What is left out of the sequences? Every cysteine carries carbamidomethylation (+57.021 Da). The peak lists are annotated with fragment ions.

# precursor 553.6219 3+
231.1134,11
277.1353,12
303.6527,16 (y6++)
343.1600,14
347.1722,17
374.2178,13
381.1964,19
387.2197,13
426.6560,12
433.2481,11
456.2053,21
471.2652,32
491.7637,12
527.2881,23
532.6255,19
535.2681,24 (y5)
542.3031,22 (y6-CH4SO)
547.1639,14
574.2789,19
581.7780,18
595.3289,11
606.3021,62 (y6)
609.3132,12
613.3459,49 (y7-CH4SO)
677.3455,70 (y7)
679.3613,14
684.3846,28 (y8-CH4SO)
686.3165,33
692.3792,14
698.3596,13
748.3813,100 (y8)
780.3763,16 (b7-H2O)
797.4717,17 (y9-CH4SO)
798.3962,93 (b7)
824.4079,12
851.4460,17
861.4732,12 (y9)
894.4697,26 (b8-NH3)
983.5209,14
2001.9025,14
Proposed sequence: TPTQEQLLAAAM(ox)AAAR
Assignment confidence: 90%
Modifications: oxidation on M12
Theoretical neutral mass: 1657.8458 Da
Precursor error: -1.1 ppm
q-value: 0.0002
Source protein: Adipocyte enhancer-binding protein 1 (AEBP1, Q8IUX7)
Protein's organism: Homo sapiens
Observed mass: 1657.844 Da
Stretches of unproven order: T1-L7, M12-R16

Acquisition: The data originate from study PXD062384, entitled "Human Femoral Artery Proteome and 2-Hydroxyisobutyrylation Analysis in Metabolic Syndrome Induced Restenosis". The sample was obtained from Homo sapiens. The study examines how metabolic syndrome relates to restenosis after stenting in peripheral arterial disease, profiling the proteome and lysine 2-hydroxyisobutyrylation (Khib) in human femoral artery tissue. Whole-proteome and Khib-modified peptide analyses were performed on restenotic vessels from patients with and without metabolic syndrome. The protein sample was treated with trypsin for digestion. Data were collected on timsTOF Pro. Where isotope peaks gave a fragment's charge, it was converted to its singly charged m/z.